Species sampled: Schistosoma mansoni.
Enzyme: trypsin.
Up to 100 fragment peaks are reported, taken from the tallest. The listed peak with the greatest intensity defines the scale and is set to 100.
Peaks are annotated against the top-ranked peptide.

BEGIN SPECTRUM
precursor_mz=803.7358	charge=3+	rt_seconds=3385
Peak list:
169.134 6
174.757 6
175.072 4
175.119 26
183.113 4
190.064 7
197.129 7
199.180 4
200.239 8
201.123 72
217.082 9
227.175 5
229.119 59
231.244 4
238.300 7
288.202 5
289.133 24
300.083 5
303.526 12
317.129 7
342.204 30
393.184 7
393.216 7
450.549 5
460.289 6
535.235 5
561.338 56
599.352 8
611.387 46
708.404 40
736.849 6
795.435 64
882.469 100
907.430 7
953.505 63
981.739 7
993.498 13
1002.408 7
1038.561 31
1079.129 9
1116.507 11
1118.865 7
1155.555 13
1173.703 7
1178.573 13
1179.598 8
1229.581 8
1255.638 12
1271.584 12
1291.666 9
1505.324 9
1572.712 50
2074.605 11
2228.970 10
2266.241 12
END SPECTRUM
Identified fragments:
175.119: y1
288.202: y2
460.289: y4
561.338: y5
708.404: y6
795.435: y7
882.469: y8
953.505: y9
1155.555: y11
229.119: b2
342.204: b3
611.387: b5
1038.561: b9
201.123: a2
175.072: int. SS
199.180: int. LL-CO
217.082: int. TD
227.175: int. LL
Candidate peptides:
  DLLLRPSNETDSDASSFTATIR (0.99)
Chemical formula: C101H165N29O39
Backbone bonds with an ion: 13 of 21
Neutral mass: 2408.186 Da
Order not fixed by the main ion series: D1-L2, L4-R5, P6-E9, T10-D11, S12-D13, A19-T20